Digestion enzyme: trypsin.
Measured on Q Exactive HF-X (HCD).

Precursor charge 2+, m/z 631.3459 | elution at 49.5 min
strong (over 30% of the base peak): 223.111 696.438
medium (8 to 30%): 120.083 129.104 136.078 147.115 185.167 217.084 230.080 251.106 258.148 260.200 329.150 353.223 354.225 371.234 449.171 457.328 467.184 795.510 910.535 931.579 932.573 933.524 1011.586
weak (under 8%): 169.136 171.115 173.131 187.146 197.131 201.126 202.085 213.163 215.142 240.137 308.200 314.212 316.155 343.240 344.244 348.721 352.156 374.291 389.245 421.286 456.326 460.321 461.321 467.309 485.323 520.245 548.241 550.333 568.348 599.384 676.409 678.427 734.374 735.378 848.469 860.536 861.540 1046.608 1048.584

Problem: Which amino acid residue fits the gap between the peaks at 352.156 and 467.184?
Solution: The gap comes to 115.028. The residue that fits is aspartate (D), residue mass 115.027.

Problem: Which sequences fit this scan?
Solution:
1. SYTDVPPLLEK: near certain, 99%

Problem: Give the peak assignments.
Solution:
mz,ion
696.438,y(6)
223.111,a(2)
251.106,b(2)
1011.586,y(9)
371.234,y(3)-H2O
795.510,y(7)
258.148,y(2)-H2O
147.115,y(1)
136.078,Y immonium
217.084,internal-TD
467.184,b(4)
910.535,y(8)
449.171,b(4)-H2O
129.104,y(1)-H2O
599.384,y(5)
678.427,y(6)-H2O
352.156,b(3)
197.131,internal-VP
548.241,b(5)-H2O
550.333,internal-PPLLE
421.286,internal-PPLL
169.136,internal-VP-CO
348.721,y(6)(2+)
308.200,internal-PPL
316.155,internal-TDV
389.245,y(3)

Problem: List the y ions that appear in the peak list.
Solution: y1, y3, y5, y6, y7, y8 and y9.